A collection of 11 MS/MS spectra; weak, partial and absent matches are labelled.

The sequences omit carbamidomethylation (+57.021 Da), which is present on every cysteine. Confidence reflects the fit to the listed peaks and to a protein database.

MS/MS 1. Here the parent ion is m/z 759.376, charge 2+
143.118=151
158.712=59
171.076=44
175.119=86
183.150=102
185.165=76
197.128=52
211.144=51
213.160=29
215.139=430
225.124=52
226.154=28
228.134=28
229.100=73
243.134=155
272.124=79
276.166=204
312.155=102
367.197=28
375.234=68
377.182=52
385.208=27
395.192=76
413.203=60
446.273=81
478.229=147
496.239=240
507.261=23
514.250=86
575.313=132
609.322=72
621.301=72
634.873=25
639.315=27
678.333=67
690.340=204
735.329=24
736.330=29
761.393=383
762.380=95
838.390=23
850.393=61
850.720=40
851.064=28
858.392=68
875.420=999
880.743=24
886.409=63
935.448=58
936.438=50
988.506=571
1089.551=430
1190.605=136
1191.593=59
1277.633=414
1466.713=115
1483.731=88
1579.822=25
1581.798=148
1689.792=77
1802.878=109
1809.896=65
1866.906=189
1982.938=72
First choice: none found

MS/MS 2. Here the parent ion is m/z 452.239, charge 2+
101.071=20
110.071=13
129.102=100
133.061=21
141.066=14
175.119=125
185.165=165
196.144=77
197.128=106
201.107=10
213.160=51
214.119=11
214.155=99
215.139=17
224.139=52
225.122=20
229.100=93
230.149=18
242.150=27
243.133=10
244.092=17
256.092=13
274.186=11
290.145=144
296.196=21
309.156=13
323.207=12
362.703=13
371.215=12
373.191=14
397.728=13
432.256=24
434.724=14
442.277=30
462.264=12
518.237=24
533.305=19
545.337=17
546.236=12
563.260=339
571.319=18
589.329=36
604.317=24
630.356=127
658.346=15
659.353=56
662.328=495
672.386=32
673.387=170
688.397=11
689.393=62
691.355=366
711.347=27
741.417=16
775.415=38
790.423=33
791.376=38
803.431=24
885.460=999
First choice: unassigned

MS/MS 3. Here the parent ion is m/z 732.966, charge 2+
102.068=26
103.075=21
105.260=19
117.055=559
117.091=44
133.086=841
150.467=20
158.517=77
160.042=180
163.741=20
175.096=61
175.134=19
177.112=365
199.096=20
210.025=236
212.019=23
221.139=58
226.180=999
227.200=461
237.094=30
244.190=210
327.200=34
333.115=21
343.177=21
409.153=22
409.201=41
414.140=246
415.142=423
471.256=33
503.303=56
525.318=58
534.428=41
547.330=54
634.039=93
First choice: unidentified

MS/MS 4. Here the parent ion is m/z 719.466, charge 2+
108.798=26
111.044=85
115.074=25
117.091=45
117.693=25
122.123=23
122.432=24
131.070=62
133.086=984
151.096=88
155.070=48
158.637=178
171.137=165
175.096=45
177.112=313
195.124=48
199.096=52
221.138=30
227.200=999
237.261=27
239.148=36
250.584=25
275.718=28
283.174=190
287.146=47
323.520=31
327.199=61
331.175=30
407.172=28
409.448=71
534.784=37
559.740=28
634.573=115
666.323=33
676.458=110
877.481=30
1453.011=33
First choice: no peptide assigned

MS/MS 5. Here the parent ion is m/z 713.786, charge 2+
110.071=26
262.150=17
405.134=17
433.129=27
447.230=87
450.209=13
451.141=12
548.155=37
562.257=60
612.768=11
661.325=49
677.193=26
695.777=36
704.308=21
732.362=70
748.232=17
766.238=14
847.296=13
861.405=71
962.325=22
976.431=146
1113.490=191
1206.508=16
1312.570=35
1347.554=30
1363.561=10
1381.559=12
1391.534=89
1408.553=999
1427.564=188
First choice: M[Oxidation]GDEMDAM[Oxidation]IPER, probability 30%; MGDEM[Oxidation]DAM[Oxidation]IPER, probability 25%
Fragment ions for the first candidate: 732.362 (y6) | 661.325 (y5) | 677.193 (b6-H2O) | 748.232 (b7-H2O) | 766.238 (b7)

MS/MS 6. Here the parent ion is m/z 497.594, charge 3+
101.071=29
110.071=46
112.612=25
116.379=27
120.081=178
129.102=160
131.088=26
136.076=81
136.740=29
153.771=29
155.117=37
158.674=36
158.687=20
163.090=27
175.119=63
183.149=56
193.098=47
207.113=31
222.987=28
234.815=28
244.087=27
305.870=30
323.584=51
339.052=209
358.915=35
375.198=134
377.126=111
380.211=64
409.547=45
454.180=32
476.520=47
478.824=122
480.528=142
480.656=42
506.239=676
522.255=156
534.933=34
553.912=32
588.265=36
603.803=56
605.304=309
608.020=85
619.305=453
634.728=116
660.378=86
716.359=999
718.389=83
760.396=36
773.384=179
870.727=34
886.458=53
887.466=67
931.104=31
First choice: LPPYSSQLVMAER, probability 90%
Mods: none; Source protein: Probable E3 ubiquitin-protein ligase HERC1 (HERC1, Q15751); Position in protein: 4817-4829; Residues whose order the peaks leave open: L1-Q7, A11-E12
Fragment ions: 506.239 (y4) | 605.304 (y5) | 773.384 (b7) | 375.198 (y3) | 718.389 (y6) | 136.076 (immonium Y) | 175.119 (y1) | 183.149 (a2) | 886.458 (b8) | 101.071 (immonium Q)

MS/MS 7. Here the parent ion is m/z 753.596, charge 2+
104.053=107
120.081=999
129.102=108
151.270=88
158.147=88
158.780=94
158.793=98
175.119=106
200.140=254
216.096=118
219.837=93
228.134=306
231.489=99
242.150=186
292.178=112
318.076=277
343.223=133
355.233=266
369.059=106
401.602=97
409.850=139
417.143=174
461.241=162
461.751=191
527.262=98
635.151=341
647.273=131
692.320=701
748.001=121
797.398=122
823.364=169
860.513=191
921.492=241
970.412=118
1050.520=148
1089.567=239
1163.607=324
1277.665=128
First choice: unidentified

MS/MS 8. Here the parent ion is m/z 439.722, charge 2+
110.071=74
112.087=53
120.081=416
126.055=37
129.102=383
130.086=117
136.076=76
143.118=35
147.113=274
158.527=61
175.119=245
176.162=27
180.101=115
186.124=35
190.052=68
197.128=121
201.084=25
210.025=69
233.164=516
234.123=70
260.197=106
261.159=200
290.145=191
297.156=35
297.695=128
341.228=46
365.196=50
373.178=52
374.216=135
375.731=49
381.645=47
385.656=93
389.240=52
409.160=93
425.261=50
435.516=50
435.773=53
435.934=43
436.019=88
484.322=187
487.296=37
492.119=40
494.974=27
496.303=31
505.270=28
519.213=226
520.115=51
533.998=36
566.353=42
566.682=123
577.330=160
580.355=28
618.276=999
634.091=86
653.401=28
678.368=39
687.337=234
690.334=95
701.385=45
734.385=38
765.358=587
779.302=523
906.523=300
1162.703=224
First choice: IFVNDDR, probability 70%
Fragment ions: 618.276 (y5) | 765.358 (y6) | 233.164 (a2) | 120.081 (immonium F) | 175.119 (y1) | 519.213 (y4) | 261.159 (b2) | 290.145 (y2) | 112.087 (immonium R-NH3)

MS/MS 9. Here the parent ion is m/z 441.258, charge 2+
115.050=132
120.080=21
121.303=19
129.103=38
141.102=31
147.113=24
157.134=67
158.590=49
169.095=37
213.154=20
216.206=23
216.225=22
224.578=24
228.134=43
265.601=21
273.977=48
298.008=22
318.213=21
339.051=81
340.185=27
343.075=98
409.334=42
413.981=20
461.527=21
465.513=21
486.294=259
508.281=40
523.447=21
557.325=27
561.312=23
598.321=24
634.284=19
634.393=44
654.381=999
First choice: none found

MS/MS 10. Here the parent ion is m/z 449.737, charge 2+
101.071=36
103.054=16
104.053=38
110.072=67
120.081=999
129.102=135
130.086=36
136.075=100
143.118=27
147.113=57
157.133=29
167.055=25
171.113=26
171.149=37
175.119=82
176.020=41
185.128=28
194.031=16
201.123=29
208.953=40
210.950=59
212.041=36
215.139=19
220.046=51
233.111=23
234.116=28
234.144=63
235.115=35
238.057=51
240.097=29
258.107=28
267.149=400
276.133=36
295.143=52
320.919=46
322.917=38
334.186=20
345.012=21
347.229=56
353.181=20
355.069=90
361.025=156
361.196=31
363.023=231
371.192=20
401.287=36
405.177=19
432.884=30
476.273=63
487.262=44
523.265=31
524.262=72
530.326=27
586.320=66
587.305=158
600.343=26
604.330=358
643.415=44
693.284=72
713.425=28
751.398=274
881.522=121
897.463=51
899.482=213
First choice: FFQELSK, probability 98%
Mods: none; Source protein: N-terminal kinase-like protein (SCYL1, Q96KG9); Position in protein: 293-299; Residues whose order the peaks leave open: none
Fragment ions: 120.081 (immonium F) | 267.149 (a2) | 604.330 (y5) | 751.398 (y6) | 587.305 (y5-NH3) | 129.102 (y1-H2O) | 586.320 (y5-H2O) | 476.273 (y4) | 234.144 (y2) | 147.113 (y1) | 347.229 (y3) | 295.143 (b2) | 130.086 (y1-NH3) | 101.071 (immonium Q) | 276.133 (int(FQ)) | 240.097 (int(QE-H2O)) | 201.123 (int(LS)) | 258.107 (int(QE)) | 353.181 (int(QEL-H2O)) | 371.192 (int(QEL)) | 405.177 (int(FQE))

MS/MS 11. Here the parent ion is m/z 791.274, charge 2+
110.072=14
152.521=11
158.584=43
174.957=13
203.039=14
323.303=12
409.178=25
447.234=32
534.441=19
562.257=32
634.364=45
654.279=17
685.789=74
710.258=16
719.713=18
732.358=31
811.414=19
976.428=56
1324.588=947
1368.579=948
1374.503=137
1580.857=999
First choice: unknown

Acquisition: This one is from Homo sapiens. Protease used: trypsin. The mass spectrometer was Q Exactive Plus. Fragment peaks have been charge-reduced to 1+ wherever their charge could be determined.